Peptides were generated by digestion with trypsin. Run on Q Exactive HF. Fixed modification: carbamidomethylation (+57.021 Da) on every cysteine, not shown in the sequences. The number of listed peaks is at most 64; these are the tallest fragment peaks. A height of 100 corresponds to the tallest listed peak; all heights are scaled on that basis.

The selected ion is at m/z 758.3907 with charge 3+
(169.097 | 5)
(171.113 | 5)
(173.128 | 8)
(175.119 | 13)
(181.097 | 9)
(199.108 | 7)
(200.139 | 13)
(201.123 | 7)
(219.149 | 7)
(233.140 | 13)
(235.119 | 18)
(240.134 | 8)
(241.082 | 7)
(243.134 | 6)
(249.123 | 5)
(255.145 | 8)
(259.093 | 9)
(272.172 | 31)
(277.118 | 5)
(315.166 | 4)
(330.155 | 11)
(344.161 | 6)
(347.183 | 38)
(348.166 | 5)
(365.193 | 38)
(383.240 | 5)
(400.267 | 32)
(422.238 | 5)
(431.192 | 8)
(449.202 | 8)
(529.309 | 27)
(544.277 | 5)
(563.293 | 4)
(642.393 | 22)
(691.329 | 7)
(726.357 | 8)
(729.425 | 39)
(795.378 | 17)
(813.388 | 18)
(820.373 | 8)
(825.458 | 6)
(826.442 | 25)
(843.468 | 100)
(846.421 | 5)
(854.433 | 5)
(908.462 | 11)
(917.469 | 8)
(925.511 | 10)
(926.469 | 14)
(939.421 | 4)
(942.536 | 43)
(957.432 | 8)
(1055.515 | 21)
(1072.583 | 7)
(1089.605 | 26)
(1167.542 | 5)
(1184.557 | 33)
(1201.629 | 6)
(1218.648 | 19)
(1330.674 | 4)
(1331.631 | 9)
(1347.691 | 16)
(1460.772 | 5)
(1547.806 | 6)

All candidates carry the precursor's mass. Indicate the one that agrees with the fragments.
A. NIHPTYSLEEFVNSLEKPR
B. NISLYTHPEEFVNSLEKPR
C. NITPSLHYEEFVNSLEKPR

A
The b and y ion matches total 22 for A, 17 for B and 16 for C.

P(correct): 0.99
Peak identities: y1 (175.119); y2 (272.172); y3 (400.267); y4 (529.309); y5 (642.393); y6 (729.425); y7 (843.468); y7^2 (422.238); y8 (942.536); y9 (1089.605); y10 (1218.648); y11 (1347.691); y12 (1460.772); y13 (1547.806); b3 (365.193); b5 (563.293); b6 (726.357); b7 (813.388); b8 (926.469); b9 (1055.515); b10 (1184.557); b11 (1331.631); y2-17 (255.145); y3-17 (383.240); y7-18 (825.458); y7-17 (826.442); y8-17 (925.511); y9-17 (1072.583); y10-17 (1201.629); y11-17 (1330.674); b3-18 (347.183); b3-17 (348.166); b7-18 (795.378); b8-18 (908.462); b10-17 (1167.542); a2 (200.139); internal PT-28 (171.113); internal SL-28 (173.128); internal PT-18 (181.097); internal PT (199.108); internal SL (201.123); internal HP (235.119); internal EE-18 (241.082); internal LE (243.134); internal EF-28 (249.123); internal EE (259.093); internal EF (277.118); internal NSL (315.166); internal PTYS (449.202); internal PTYSLE (691.329)